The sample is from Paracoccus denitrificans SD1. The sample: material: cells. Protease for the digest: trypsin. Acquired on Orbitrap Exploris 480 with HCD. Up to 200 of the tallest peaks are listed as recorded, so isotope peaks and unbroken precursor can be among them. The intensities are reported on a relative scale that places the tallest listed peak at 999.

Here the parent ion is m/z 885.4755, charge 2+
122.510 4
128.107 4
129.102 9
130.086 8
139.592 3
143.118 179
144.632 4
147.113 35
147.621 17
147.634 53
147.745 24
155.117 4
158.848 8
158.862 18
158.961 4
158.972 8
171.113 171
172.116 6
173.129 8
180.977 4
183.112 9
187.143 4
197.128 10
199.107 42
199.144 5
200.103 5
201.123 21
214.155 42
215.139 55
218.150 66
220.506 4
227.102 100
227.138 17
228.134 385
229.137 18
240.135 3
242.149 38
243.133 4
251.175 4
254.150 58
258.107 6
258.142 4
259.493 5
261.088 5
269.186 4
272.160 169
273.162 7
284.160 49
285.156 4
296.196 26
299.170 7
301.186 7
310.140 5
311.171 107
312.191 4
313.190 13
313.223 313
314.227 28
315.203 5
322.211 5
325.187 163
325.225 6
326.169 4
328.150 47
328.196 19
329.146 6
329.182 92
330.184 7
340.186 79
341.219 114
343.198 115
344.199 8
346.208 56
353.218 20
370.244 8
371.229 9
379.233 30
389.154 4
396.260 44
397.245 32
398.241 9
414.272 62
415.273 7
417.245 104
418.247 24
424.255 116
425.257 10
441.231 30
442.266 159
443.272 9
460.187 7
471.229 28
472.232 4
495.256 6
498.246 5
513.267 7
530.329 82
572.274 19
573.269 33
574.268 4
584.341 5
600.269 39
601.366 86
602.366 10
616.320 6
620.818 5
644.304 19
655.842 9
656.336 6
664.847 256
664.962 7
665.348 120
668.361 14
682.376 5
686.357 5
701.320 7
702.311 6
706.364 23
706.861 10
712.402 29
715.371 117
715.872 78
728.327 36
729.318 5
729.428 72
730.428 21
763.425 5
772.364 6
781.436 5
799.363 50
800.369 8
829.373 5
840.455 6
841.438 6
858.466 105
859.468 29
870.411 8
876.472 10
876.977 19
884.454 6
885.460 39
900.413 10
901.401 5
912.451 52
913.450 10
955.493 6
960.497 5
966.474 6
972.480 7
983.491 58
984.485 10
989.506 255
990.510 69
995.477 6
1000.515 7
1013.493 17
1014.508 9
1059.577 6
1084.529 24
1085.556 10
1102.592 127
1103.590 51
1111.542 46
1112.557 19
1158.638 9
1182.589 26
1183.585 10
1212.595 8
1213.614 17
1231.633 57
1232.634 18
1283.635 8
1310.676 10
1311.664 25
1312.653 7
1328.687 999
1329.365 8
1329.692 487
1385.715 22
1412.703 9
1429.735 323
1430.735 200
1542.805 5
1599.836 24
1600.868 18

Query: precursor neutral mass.
1768.936 Da, the result of (m/z minus 1.00728) times 2.

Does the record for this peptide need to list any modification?
The answer is no.

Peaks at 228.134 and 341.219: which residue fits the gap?
The two peaks differ by 113.085; this matches leucine or isoleucine (L/I), residue mass 113.084.

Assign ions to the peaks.
y1	147.113
y2	218.150
y3	346.208
y4	417.245
y5	530.329
y6	601.366
y7	729.428
y8	858.466
y9	989.506
y9++	495.256
y10	1102.592
y11	1231.633
y11++	616.320
y12	1328.687
y12++	664.847
y13	1429.735
y13++	715.371
y14	1542.805
y15	1599.836
b2	171.113
b3	228.134
b4	341.219
b5	442.266
b7	668.361
y1-H2O	129.102
y1-NH3	130.086
y2-NH3	201.123
y3-H2O	328.196
y3-NH3	329.182
y6-NH3	584.341
y7-NH3	712.402
y8-H2O	840.455
y8-NH3	841.438
y9-NH3	972.480
y10-NH3	1085.556
y11-H2O	1213.614
y12-H2O	1310.676
y12-NH3	1311.664
y12-H2O++	655.842
y13-NH3	1412.703
y13-H2O++	706.364
b5-H2O	424.255
a2	143.118
a4	313.223
a5	414.272
precursor-H2O++	876.472
IT-CO internal	187.143
IT-H2O internal	197.128
TP internal	199.107
QA internal	200.103
IT internal	215.139
PE internal	227.102
AGI internal	242.149
EI internal	243.133
GIT-H2O internal	254.150
EQ internal	258.107
ME internal	261.088
GIT internal	272.160
TPE-H2O internal	310.140
ITP internal	312.191
TPE internal	328.150
EQA internal	329.146
PEI internal	340.186
AGIT internal	343.198
ITPE internal	441.231
MEQA internal	460.187
PEIM internal	471.229
PEIME internal	600.269
PEIMEQ internal	728.327
b2 iso1	172.116
b3 iso1	229.137
GIT internal iso1	273.162
a4 iso1	314.227
y3-NH3 iso1	330.184
AGIT internal iso1	344.199
a5 iso1	415.273
y4 iso1	418.247
b5-H2O iso1	425.257
b5 iso1	443.272
PEIM internal iso1	472.232
y6 iso1	602.366
y12++ iso1	665.348
y13-H2O++ iso1	706.861
y13++ iso1	715.872
y7 iso1	730.428
y8 iso1	859.468
precursor-H2O++ iso1	876.977
y9 iso1	990.510
y10 iso1	1103.590
y11 iso1	1232.634
y12 iso1	1329.692
y13 iso1	1430.735

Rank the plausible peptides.
VAGITPEIMEQALAQAK, 0.99

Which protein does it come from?
Polyribonucleotide nucleotidyltransferase (pnp, A1B5P9), residues 515 to 531.

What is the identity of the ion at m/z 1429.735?
Peak at m/z 1429.735, assigned y13: the last 13 residues (TPEIMEQALAQAK), charge 1+.